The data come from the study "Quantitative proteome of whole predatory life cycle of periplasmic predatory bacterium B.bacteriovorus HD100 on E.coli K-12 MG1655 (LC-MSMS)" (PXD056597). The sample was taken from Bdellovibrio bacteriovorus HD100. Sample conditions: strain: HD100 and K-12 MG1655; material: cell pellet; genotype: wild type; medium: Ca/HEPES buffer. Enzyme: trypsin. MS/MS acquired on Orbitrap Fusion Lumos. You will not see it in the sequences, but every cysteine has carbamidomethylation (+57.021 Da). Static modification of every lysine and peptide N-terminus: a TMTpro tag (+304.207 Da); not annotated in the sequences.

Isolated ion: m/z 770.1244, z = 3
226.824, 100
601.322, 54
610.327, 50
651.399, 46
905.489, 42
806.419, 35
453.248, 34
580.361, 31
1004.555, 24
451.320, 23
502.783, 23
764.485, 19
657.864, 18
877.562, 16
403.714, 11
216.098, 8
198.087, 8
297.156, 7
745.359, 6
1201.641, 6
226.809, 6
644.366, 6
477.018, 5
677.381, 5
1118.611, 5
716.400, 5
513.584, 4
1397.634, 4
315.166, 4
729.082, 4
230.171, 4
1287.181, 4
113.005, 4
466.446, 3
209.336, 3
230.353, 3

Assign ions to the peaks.
651.40 → y3+
905.49 → b6+
806.42 → b5+
580.36 → y2+
1004.56 → b7+
451.32 → y1+
764.49 → y4+
877.56 → y5+
216.10 → internal NT
198.09 → internal NT-H2O
297.16 → internal VNT-H2O
1201.64 → b9-H2O+
677.38 → b4+
1118.61 → b8+
315.17 → internal VNT

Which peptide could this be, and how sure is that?
GVSEEVVNTLVLLAEK
Estimated probability: 0.99
Not ruled out: none close

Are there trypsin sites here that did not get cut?
No missed sites.